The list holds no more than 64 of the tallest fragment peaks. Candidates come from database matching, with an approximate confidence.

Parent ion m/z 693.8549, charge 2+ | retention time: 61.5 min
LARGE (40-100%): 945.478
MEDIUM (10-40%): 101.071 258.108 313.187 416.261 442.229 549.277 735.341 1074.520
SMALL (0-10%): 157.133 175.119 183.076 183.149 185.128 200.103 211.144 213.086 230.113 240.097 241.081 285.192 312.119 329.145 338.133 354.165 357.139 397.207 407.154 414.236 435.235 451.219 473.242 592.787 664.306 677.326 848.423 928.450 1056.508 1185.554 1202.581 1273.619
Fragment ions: [(175.12, "y1"), (435.24, "y3"), (549.28, "y4"), (664.31, "y5"), (735.34, "y6"), (848.42, "y7"), (945.48, "y8"), (473.24, "y8++"), (1074.52, "y9"), (1202.58, "y10"), (1273.62, "y11"), (185.13, "b2"), (313.19, "b3"), (442.23, "b4"), (928.45, "y8-NH3"), (1056.51, "y9-H2O"), (1185.55, "y10-NH3"), (592.79, "y10-H2O++"), (157.13, "a2"), (285.19, "a3"), (414.24, "a4"), (183.15, "int PI-CO"), (200.10, "int AQ"), (211.14, "int PI"), (230.11, "int QE-CO"), (240.10, "int QE-H2O"), (258.11, "int QE"), (329.15, "int AQE"), (397.21, "int PIAD"), (101.07, "Imm-Q")]
Proposed peptides:
  IAQEPIADNPYR | 99%
PTMs: none
Formula: C61H95N17O20
Monoisotopic mass: 1385.6939 Da
Cleavages seen: 10 of 11
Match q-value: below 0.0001
Residues whose order the peaks leave open: P10-Y11

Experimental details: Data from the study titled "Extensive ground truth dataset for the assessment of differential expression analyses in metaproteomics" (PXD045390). Proteolysis was carried out with trypsin. The spectra come from Orbitrap Exploris 480, and fragmentation was by HCD.